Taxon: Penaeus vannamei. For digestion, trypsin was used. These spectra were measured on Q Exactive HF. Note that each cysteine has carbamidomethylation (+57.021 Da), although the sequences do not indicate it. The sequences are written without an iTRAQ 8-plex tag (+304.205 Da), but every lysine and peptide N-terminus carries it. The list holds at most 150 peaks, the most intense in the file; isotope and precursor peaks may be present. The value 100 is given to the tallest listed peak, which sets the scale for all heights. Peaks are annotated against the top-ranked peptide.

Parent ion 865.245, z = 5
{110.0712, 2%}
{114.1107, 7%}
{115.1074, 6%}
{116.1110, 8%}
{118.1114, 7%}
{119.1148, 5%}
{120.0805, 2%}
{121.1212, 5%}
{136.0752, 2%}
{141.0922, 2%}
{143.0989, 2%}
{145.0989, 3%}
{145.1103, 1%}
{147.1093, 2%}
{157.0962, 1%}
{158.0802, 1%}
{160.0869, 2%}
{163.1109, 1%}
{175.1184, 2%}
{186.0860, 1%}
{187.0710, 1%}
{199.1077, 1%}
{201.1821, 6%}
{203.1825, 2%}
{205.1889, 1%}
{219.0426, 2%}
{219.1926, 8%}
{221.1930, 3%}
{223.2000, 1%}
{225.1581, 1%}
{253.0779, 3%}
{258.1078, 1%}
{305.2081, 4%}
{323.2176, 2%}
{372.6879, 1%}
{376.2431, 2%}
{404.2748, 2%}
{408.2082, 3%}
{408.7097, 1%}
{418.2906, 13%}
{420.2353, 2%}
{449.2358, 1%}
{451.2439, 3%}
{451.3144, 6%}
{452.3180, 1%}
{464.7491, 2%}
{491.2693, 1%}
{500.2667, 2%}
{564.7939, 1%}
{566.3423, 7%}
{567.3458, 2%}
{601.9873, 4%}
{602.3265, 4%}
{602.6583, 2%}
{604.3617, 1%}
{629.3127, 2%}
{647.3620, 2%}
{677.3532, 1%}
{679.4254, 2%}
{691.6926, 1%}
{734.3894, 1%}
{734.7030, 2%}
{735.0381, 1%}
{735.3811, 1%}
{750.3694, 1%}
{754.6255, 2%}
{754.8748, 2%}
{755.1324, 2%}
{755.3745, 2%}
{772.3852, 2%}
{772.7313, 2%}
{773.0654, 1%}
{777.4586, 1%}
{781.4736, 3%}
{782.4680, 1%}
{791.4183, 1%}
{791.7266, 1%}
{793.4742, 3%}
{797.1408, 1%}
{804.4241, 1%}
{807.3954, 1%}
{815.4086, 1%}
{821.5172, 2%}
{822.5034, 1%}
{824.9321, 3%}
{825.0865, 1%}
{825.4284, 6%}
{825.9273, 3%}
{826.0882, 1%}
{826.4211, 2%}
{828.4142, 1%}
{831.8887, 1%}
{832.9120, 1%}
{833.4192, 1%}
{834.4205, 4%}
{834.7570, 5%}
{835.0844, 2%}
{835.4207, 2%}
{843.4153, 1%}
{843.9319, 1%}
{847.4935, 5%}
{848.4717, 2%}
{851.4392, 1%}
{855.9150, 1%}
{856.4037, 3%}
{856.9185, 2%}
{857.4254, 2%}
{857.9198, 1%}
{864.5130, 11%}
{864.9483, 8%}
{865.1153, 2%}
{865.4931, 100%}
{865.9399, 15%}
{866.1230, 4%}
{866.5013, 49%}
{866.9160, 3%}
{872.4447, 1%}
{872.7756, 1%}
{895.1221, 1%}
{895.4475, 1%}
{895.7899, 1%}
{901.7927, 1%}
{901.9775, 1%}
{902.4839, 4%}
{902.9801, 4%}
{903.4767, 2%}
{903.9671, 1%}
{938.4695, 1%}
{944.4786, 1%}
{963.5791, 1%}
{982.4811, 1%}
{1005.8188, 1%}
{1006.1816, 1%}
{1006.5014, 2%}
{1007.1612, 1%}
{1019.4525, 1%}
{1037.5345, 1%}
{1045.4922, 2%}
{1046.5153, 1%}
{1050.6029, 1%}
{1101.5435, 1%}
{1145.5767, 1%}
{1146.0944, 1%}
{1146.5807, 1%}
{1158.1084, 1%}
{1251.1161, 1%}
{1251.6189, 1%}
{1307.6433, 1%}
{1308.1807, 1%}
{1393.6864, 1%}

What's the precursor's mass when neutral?
4321.189 Da = 5 × (m/z − 1.00728).

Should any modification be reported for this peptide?
No, nothing to report.

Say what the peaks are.
  110.0712 H immonium
  114.1107 tag reporter
  115.1074 tag reporter
  116.1110 tag reporter
  118.1114 tag reporter
  119.1148 tag reporter
  121.1212 tag reporter
  258.1078 int. AGE
  372.6879 b4++
  376.2431 b1+
  408.2082 b5++
  408.7097 b5++ iso1
  451.3144 y1+
  452.3180 y1+ iso1
  464.7491 b6++
  491.2693 b7-H2O++
  500.2667 b7++
  564.7939 b8++
  566.3423 y2+
  567.3458 y2+ iso1
  601.9873 b11+++
  602.3265 b11+++ iso1
  602.6583 b11+++ iso2
  629.3127 b9++
  679.4254 y3+
  691.6926 b14+++
  734.7030 b15+++
  735.0381 b15+++ iso1
  772.3852 b16+++
  791.4183 b17+++
  793.4742 y4+
  815.4086 b5+
  834.4205 b18+++
  834.7570 b18+++ iso1
  835.0844 b18+++ iso2
  835.4207 b18+++ iso3
  847.4935 y5-NH3+
  902.4839 b11++
  902.9801 b11++ iso1
  903.4767 b11++ iso2
  963.5791 y6+
  1005.8188 b23+++
  1050.6029 y7+
  1101.5435 b15++
  1158.1084 b16++
  1251.1161 b18++
  1251.6189 b18++ iso1
  1307.6433 b19++

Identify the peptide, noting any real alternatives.
ACAHAIAEENKPGDEIGELSENAGEASVANIDK
Match confidence: firm, 99%

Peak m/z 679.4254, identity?
The peak at m/z 679.4254 is assigned to y3+, which represents the last 3 residues (IDK), charge 1+.

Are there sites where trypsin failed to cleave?
The peptide contains none.

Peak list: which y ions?
y1, y2, y3, y4, y6 and y7.

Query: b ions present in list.
b1, b4, b5, b6, b7, b8, b9, b11, b14, b15, b16, b17, b18, b19 and b23.